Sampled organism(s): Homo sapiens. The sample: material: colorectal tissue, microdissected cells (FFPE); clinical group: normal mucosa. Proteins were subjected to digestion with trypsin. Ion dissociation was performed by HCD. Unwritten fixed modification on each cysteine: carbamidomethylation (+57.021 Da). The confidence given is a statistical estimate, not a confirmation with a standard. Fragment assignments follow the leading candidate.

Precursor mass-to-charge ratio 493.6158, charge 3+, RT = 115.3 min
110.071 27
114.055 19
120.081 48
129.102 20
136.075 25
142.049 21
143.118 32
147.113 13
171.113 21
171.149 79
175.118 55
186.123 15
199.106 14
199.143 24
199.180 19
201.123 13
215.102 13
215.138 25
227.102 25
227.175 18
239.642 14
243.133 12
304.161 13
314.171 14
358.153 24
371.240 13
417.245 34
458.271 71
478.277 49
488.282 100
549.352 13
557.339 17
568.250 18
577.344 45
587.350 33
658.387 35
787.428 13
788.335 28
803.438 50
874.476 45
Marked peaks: 175.12 = y1+ +R | 304.16 = y2+ +E | 417.25 = y3+ +L | 488.28 = y4+ +A | 587.35 = y5+ +V | 658.39 = y6+ +A | 787.43 = y7+ +E | 227.10 = b2+ +EP | 478.28 = b4-H2O+ | 239.64 = b4-H2O++ | 577.34 = b5-H2O+ | 803.44 = b7-H2O+ | 874.48 = b8-H2O+ | 199.11 = a2+ | 143.12 = internal-AV-CO | 171.11 = internal-AV | 215.14 = internal-LE-CO | 243.13 = internal-LE | 314.17 = internal-ALE
Proposed sequence: EPLRVPEAVALER
How sure: firm
PTMs: none | Molecular formula: C65H111N19O20 | Theoretical neutral mass: 1477.8253 Da | Mass error: +0.2 ppm | Explained intensity: 54% | Protein match: Serine/threonine-protein kinase WNK4 (WNK4, Q96J92) | Observed mass: 1477.826 Da | Stretches of unproven order: E1-P2, L3-P6